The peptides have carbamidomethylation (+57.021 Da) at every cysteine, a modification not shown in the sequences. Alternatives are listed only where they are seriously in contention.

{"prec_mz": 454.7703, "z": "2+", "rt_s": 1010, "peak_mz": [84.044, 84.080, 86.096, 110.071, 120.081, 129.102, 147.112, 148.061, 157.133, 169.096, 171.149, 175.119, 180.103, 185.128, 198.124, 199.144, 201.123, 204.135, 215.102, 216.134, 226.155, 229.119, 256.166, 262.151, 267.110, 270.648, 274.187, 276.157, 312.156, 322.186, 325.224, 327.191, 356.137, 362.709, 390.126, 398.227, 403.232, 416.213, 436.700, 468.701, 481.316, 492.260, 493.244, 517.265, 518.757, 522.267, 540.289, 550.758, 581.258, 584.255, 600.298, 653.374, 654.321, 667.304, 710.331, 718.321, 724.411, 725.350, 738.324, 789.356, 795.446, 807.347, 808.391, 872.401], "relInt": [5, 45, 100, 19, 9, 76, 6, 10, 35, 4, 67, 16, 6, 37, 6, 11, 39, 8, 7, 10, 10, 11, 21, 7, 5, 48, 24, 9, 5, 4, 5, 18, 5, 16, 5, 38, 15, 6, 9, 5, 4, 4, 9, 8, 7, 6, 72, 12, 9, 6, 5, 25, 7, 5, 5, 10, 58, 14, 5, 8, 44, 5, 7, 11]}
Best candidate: IAAIHEVR - almost certain, 99%
Chemical formula: C40H69N13O11
Explained intensity: 58%
Bond coverage: 7 of 7
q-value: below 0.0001
Source protein: Elongation factor G, mitochondrial (TGME49_260170, S8GCD1)
Residues: 186-193
Order not fixed by the main ion series: none
Labelled peaks:
mz,ion
175.119,y1+
274.187,y2+
403.232,y3+
540.289,y4+
270.648,y4++
653.374,y5+
327.191,y5++
724.411,y6+
362.709,y6++
795.446,y7+
398.227,y7++
185.128,b2+
256.166,b3+
157.133,a2+
201.123,EV-CO internal
229.119,EV internal
267.110,HE internal
322.186,AIH internal
84.044,immonium E-H2O
86.096,immonium L/I
110.071,immonium H

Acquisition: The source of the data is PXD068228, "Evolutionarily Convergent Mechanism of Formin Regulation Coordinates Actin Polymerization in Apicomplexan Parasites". Species: Toxoplasma gondii ME49. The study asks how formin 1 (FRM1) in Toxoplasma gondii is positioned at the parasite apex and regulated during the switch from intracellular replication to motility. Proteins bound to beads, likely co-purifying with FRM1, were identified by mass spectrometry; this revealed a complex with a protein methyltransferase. The sample: strain: ME49; extract: in-gel tryptic digest. Protein digestion was performed with trypsin. These spectra were measured on Orbitrap Eclipse.